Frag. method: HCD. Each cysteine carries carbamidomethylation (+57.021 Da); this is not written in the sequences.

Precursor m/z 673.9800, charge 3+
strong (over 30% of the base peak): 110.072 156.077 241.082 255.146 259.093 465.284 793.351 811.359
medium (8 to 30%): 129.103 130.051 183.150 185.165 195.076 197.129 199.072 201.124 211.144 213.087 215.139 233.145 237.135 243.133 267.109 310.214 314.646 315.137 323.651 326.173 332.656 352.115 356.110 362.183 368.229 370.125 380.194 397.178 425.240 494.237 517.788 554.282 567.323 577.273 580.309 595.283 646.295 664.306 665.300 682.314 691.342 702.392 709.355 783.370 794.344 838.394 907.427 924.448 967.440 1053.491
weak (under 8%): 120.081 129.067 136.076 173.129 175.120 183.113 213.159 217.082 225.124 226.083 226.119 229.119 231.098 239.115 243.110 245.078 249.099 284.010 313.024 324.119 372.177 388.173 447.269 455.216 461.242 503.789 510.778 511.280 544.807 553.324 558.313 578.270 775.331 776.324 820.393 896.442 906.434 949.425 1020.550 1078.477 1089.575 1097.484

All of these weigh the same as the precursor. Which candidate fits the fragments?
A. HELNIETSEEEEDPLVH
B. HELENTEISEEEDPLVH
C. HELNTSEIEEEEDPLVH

Answer: C
Matched b and y ions: 14 for A, 12 for B and 17 for C.

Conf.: 0.99
Marked peaks: 110.072 imm H; 156.077 y1; 183.150 int PL-CO; 185.165 int LV-CO; 199.072 int SE-H2O; 211.144 int PL; 213.087 int DP; 213.159 int LV; 215.139 int EL-CO; 217.082 int SE; 225.124 int EL-H2O; 231.098 int EE-CO; 233.145 y4(2+); 237.135 y2-H2O; 239.115 a2; 241.082 int EE-H2O; 243.133 int EL; 245.078 int ED; 249.099 b2-H2O; 255.146 y2; 259.093 int EE; 267.109 b2; 310.214 int PLV; 326.173 int DPL; 332.656 b6-H2O(2+); 362.183 b3-H2O; 368.229 y3; 372.177 int EIE; 380.194 b3; 397.178 b7-H2O(2+); 425.240 int DPLV; 447.269 y4-H2O; 455.216 int EDPL; 465.284 y4; 494.237 b4; 577.273 b5-H2O; 580.309 y5; 595.283 b5; 664.306 b6-H2O; 682.314 b6; 691.342 y6-H2O; 709.355 y6; 783.370 a7; 793.351 b7-H2O; 811.359 b7; 820.393 y7-H2O; 838.394 y7; 906.434 b8-H2O; 907.427 b8-NH3; 924.448 b8; 949.425 y8-H2O; 967.440 y8; 1053.491 b9; 1078.477 y9-H2O